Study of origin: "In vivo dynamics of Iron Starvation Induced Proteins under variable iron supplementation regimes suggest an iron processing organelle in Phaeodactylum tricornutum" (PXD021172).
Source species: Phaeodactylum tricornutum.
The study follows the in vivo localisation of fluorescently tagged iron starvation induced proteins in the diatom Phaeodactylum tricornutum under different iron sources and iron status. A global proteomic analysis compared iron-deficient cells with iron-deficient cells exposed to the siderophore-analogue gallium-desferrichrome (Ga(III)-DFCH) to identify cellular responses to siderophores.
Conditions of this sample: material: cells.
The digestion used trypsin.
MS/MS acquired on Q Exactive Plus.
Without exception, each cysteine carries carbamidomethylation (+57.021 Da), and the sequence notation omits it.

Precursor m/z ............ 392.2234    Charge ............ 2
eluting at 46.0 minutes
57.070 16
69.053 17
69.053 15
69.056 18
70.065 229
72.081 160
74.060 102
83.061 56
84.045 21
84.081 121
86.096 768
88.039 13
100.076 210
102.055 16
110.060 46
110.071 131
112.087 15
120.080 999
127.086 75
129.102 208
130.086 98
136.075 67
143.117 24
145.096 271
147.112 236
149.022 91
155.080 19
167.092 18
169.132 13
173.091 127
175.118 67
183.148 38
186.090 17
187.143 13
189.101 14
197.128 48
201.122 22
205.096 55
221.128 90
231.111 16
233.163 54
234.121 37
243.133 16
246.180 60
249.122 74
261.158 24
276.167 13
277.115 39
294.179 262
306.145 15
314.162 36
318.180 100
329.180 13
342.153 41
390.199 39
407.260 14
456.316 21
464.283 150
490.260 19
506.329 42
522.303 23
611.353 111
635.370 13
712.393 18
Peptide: ATFGLFK
Assignment confidence: 0.99
Monoisotopic mass: 782.4327 Da
Mass error: -0.5 ppm
Cleavages seen: 6 of 6
Neutral mass: 782.432 Da
Assigned peaks: 120.080 = F immonium; 86.096 = L/I immonium; 145.096 = a2; 294.179 = y2; 147.112 = y1; 129.102 = y1-H2O; 464.283 = y4; 173.091 = b2; 84.081 = K-NH3 immonium; 611.353 = y5; 74.060 = T immonium; 318.180 = int FGL; 130.086 = y1-NH3; 221.128 = int TF-CO; 249.122 = int TF; 205.096 = int FG; 233.163 = int LF-CO; 261.158 = int LF; 490.260 = b5; 155.080 = b2-H2O; 712.393 = y6; 231.111 = int TF-H2O; 306.145 = int TFG; 407.260 = y3; 276.167 = y2-H2O